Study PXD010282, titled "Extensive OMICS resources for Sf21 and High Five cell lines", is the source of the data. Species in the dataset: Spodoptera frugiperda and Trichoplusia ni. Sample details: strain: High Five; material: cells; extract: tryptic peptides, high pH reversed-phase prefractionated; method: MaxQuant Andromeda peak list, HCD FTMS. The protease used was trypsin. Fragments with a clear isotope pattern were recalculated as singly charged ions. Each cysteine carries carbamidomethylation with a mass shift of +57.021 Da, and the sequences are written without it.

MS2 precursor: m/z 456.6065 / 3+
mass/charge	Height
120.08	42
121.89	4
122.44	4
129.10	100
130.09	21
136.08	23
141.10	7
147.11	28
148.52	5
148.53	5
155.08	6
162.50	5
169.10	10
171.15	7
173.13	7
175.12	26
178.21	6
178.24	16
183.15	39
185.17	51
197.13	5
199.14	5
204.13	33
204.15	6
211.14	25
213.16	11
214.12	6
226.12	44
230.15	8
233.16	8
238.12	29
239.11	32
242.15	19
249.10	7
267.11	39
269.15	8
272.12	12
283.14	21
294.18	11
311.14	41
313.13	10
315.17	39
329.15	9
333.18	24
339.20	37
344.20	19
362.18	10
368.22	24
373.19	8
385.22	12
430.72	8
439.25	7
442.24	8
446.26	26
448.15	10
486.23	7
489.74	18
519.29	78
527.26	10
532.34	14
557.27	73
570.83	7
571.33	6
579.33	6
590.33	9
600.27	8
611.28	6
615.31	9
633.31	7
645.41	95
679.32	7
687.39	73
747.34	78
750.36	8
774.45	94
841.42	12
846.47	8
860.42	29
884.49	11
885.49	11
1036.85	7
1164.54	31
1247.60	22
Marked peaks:
imm F: 120.08
y1-H2O: 129.10
y1-NH3: 130.09
y1: 147.11
a2: 183.15
b2: 211.14
y2: 294.18
b3: 339.20
y6²⁺: 344.20
int. PQF: 373.19
y4: 519.29
y10-NH3²⁺: 570.83
y10²⁺: 579.33
y5: 590.33
y6: 687.39
Rank 1: PLQLTKPAPQFK
Certainty: almost certain
Modified residues: none; Molecular formula: C65H106N16O16; Theoretical neutral mass: 1366.7973 Da; Error: +0.3 ppm; Explained intensity: 28%; Order not shown by the fragments: P1-L2, L4-K6, P9-Q10